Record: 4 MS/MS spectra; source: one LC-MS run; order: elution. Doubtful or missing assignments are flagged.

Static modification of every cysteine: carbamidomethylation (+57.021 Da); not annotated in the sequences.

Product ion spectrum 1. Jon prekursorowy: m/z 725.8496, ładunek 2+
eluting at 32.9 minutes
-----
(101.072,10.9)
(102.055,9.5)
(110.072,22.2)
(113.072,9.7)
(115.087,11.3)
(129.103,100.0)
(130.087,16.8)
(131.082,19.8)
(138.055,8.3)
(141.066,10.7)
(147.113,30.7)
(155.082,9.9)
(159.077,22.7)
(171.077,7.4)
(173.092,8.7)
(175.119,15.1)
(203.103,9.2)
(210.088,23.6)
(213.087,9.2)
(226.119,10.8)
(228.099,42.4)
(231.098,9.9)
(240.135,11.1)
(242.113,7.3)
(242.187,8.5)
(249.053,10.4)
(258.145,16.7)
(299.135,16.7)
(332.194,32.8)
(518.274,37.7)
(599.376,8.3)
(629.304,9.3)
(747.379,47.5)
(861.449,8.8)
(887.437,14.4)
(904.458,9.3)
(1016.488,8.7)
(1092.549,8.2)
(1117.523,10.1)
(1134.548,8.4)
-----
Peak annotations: 101.07 (imm Q), 102.06 (imm E), 129.10 (y1-H2O), 130.09 (y1-NH3), 131.08 (a2), 141.07 (b2-H2O), 147.11 (y1), 155.08 (AT-H2O internal), 159.08 (b2), 173.09 (AT internal), 203.10 (TE-CO internal), 213.09 (TE-H2O internal), 228.10 (b3-H2O), 231.10 (TE internal), 258.15 (y2-NH3), 299.14 (b4-H2O), 332.19 (y3), 518.27 (y4), 629.30 (y5-NH3), 747.38 (y6), 887.44 (y7-NH3), 904.46 (y7), 1016.49 (y8-NH3), 1117.52 (y9-NH3), 1134.55 (y9)
Plausible peptides:
* ASSATER[Deamidated]TQWGQK, 55%
* ASSATERTQ[Deamidated]WGQK, 45%
Too few site-determining ions to place the modification firmly.
From protein: Ladinin-1 (LAD1, O00515); Organism: Homo sapiens

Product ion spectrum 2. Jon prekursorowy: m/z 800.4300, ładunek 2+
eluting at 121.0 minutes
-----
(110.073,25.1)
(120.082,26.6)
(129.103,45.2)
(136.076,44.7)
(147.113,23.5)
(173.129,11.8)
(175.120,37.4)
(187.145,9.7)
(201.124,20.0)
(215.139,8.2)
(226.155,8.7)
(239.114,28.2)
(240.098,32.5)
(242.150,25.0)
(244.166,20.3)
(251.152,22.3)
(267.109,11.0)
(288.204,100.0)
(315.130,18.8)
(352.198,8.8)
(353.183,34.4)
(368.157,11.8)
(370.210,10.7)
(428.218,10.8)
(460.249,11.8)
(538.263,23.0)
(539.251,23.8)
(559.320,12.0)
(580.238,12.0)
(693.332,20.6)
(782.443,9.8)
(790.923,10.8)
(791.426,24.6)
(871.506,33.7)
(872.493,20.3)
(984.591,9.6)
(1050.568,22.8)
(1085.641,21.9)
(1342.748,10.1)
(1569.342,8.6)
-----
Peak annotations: 175.12 (y1), 187.15 (TL-CO internal), 215.14 (TL internal), 239.11 (b2-H2O), 240.10 (b2-NH3), 242.15 (IQ internal), 288.20 (y2), 368.16 (b3-NH3), 460.25 (y4), 559.32 (y5), 782.44 (y7-H2O), 790.92 (precursor-H2O++), 791.43 (precursor-NH3++), 871.51 (y8), 984.59 (y9), 1085.64 (y10), 1342.75 (y12)
Plausible peptides:
* QQQETLAIQVGDLR selected as M+1, 90%
Explained intensity: 46%; Backbone bonds with an ion: 8 of 13; From protein: TATA element modulatory factor (TMF1, P82094); Organism: Homo sapiens

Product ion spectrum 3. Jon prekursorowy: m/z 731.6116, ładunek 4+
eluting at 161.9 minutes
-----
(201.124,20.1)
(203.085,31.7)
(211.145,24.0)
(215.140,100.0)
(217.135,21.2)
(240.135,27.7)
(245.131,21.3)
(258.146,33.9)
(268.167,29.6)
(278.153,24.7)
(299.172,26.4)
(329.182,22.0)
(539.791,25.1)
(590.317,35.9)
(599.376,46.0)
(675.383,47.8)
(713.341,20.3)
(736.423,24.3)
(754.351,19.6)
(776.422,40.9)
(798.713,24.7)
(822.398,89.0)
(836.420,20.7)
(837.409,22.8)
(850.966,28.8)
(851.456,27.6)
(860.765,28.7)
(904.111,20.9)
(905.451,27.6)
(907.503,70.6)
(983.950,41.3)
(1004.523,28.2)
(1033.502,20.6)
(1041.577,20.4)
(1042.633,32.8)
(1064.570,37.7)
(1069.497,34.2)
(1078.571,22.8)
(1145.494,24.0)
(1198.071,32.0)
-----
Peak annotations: 215.14 (b2), 240.14 (LGS-H2O internal), 258.15 (LGS internal), 278.15 (y2), 329.18 (ALGS internal), 754.35 (y12++), 798.71 (y21+++), 822.40 (y6), 836.42 (y22+++), 983.95 (y16++)
Plausible peptides:
* TLMALGSLAVTKN[Deamidated]DGHYRGDPNWFMK, 90%
Error: +0.6 ppm; Explained intensity: 31%; Backbone bonds with an ion: 7 of 25; From protein: Transgelin (TAGLN, Q01995); Organism: Homo sapiens

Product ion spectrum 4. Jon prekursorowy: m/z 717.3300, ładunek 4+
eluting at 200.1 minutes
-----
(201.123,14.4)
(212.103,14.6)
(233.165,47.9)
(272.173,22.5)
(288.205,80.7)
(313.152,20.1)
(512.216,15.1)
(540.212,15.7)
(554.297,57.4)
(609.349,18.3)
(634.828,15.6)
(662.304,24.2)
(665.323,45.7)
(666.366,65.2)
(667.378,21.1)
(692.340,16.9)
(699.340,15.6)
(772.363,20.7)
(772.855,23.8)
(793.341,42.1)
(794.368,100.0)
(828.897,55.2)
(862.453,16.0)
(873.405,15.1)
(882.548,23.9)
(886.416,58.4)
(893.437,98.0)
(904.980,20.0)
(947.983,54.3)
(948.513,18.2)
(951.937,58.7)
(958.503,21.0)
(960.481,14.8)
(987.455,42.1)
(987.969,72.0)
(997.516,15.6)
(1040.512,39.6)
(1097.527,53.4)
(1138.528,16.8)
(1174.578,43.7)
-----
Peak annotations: 272.17 (y2), 313.15 (PNT internal), 609.35 (y5), 634.83 (y11++), 662.30 (PNTFMA internal), 666.37 (y6), 692.34 (y12++), 772.36 (y13++), 793.34 (b7), 828.90 (y14++), 886.42 (y15++), 951.94 (y16++), 987.46 (y17++), 997.52 (y9)
Plausible peptides:
* MPNTFMAVAMDLCDRDSPFGSIHPR selected as M+1, 85%
Explained intensity: 33%; Backbone bonds with an ion: 12 of 24; From protein: Sialate O-acetylesterase (SIAE, Q9HAT2); Organism: Homo sapiens

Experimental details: The sample analysed here came from Homo sapiens. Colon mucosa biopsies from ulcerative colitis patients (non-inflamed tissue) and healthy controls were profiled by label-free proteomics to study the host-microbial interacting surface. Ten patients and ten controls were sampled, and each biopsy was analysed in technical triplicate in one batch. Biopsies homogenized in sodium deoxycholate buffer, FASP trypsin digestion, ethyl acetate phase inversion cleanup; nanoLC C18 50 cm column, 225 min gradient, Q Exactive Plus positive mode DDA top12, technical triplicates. Sample conditions: material: colon mucosa biopsy (sigmoid); clinical group: healthy control; method: nanoLC C18, Q Exactive Plus, positive DDA, label-free. The proteins underwent trypsin digestion. Ions fragmented via HCD.